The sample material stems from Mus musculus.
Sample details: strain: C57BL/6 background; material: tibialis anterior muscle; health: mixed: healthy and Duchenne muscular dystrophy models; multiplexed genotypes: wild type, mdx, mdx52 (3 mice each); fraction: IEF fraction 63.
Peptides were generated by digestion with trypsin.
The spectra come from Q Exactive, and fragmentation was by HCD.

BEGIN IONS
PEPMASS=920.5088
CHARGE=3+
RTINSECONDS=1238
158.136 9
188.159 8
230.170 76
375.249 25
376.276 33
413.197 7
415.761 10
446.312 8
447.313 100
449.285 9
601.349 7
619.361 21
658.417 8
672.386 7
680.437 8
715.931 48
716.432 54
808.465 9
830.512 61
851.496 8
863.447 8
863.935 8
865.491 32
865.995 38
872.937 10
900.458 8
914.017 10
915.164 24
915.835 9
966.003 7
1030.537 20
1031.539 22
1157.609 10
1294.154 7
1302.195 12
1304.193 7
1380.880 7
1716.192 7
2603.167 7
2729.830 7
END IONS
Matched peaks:
* 376.276 = y1 +K(tmt)
* 447.313 = y2 +A
* 619.361 = y4 +GD
* 1030.537 = y8
* 830.512 = b4
* 415.761 = b4 2+
* 658.417 = b7 2+ +AGK(tmt)
* 715.931 = b8 2+ +D
* 808.465 = b10 2+ +AN
* 865.491 = b11 2+ +N
* 914.017 = b12 2+ +P
* 601.349 = y4-H2O
* 230.170 = intact tag
* 716.432 = b8 2+ isotope
* 865.995 = b11 2+ isotope
* 1031.539 = y8 isotope
Assignment: (tmt)-GK(tmt)ADAGK(tmt)DANNPAENGDAK(tmt) 0.99
PTMs: a TMT 6/10/11-plex tag on the N-terminus, a TMT 6/10/11-plex tag on K2, a TMT 6/10/11-plex tag on K7 and a TMT 6/10/11-plex tag on K19; Precursor mass error: +0.9 ppm; Matched intensity: 71%; Bond coverage: 9 of 18; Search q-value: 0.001; Taxon: Mus musculus; Measured neutral mass: 2758.505 Da